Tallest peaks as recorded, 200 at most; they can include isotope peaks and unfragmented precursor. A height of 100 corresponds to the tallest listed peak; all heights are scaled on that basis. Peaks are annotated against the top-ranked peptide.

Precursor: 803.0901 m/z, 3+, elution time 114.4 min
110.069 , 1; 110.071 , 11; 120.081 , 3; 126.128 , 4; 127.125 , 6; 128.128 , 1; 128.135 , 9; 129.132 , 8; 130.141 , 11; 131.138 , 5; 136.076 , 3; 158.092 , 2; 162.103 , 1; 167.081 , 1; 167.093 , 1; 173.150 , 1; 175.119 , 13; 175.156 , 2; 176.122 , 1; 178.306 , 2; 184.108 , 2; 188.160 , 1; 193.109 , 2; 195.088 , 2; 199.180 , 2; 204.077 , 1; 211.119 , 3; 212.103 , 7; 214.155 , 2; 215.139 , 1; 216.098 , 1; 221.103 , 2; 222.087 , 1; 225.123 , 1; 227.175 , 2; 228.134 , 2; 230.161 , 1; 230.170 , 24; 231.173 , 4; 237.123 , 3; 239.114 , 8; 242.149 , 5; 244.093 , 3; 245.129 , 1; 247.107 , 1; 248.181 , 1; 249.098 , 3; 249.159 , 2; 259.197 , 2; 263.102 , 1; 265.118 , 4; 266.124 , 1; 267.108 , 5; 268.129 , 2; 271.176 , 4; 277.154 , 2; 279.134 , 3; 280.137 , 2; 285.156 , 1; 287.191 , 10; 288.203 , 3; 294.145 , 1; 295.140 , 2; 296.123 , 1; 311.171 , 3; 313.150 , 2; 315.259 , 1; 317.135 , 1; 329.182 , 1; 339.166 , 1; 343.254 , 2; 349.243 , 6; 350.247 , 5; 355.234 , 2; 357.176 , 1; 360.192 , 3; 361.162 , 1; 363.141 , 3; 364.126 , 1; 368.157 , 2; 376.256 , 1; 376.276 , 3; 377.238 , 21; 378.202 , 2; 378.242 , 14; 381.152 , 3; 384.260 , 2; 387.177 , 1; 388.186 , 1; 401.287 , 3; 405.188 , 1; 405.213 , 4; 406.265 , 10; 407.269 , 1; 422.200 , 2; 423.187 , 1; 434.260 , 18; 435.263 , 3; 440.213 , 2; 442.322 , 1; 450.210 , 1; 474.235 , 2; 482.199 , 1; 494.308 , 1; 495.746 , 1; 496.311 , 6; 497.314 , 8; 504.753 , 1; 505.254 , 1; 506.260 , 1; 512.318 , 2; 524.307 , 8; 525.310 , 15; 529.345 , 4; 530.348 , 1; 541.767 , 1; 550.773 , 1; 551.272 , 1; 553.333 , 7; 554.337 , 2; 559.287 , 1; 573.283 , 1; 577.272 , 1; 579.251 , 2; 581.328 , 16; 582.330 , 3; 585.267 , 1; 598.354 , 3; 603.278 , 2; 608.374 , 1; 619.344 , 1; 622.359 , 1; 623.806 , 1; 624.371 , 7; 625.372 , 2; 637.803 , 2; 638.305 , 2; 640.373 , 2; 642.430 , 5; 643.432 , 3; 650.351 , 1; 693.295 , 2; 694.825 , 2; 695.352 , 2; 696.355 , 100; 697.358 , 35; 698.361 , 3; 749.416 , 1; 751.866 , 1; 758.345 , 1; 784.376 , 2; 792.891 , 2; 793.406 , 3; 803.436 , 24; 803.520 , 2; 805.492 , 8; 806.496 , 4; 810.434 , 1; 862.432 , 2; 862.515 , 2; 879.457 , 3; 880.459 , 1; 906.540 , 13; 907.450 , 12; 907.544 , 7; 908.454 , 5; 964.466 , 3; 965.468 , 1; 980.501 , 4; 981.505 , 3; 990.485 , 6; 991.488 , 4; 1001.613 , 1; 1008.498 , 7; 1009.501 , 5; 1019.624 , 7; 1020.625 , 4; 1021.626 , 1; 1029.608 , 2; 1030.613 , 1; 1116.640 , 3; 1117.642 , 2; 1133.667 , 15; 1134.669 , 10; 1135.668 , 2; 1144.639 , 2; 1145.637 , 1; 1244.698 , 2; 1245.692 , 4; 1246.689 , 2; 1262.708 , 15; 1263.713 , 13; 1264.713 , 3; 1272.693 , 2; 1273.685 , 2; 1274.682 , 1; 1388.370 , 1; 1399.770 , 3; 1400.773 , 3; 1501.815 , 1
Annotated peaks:
175.119  y1
288.203  y2
401.287  y3
529.345  y4
642.430  y5
805.492  y6
906.540  y7
1019.624  y8
1133.667  y9
1262.708  y10
1399.770  y11
287.191  b1
434.260  b2
581.328  b3
696.355  b4
793.406  b5
907.450  b6
1008.498  b7
573.283  b8(2+)
637.803  b9(2+)
694.825  b10(2+)
158.092  y1-NH3
271.176  y2-NH3
384.260  y3-NH3
512.318  y4-NH3
1001.613  y8-H2O
1116.640  y9-NH3
1244.698  y10-H2O
1245.692  y10-NH3
990.485  b7-H2O
792.891  b12-H2O(2+)
259.197  a1
406.265  a2
553.333  a3
879.457  a6
980.501  a7
184.108  internal PN-CO
199.180  internal LL-CO
211.119  internal TH-CO
212.103  internal PN
214.155  internal LQ-CO
215.139  internal LT
216.098  internal NT
221.103  internal TH-H2O
227.175  internal LL
228.134  internal NL
237.123  internal TY-CO
239.114  internal TH
242.149  internal LQ
244.093  internal EN
247.107  internal TY-H2O
249.098  internal HE-H2O
249.159  internal YL-CO
263.102  internal FD
265.118  internal TY
267.108  internal HE
277.154  internal YL
295.140  internal PNT-H2O
311.171  internal NLT-H2O
313.150  internal PNT
329.182  internal NLT
339.166  internal ENL-H2O
355.234  internal LQL
357.176  internal ENL
360.192  internal LTY-H2O
363.141  internal HEN-H2O
368.157  internal THE
378.202  internal LTY
381.152  internal HEN
405.213  internal YLQ
450.210  internal PNTH
482.199  internal NTHE
506.260  internal TYLQ
579.251  internal PNTHE
693.295  internal PNTHEN
110.071  immonium H
120.081  immonium F
136.076  immonium Y
230.170  intact tag
126.128  reporter ion
127.125  reporter ion
128.128  reporter ion
128.135  reporter ion
129.132  reporter ion
130.141  reporter ion
131.138  reporter ion
176.122  y1 iso1
231.173  intact tag iso1
266.124  internal TY iso1
407.269  a2 iso1
435.263  b2 iso1
530.348  y4 iso1
554.337  a3 iso1
582.330  b3 iso1
638.305  b9(2+) iso1
643.432  y5 iso1
697.358  b4 iso1
698.361  b4 iso2
806.496  y6 iso1
880.459  a6 iso1
907.544  y7 iso1
908.454  b6 iso1
981.505  a7 iso1
991.488  b7-H2O iso1
1009.501  b7 iso1
1020.625  y8 iso1
1021.626  y8 iso2
1117.642  y9-NH3 iso1
1134.669  y9 iso1
1135.668  y9 iso2
1246.689  y10-NH3 iso1
1263.713  y10 iso1
1264.713  y10 iso2
1400.773  y11 iso1
Peptide candidates:
  (tmt)-GFFDPNTHENLTYLQLLR (99%)
Bonds covered: 17 of 17
Source protein: Epiplakin (Eppk1, Q8R0W0)
Taxon: Mus musculus
Neutral mass: 2406.248 Da
Residues the ladder does not order: none

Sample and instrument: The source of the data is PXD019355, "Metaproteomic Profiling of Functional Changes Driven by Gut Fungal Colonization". Species: Mus musculus. Conditions of this sample: material: jejunal tissue. The peptides result from digestion with trypsin. Acquired on Orbitrap Fusion Lumos with HCD.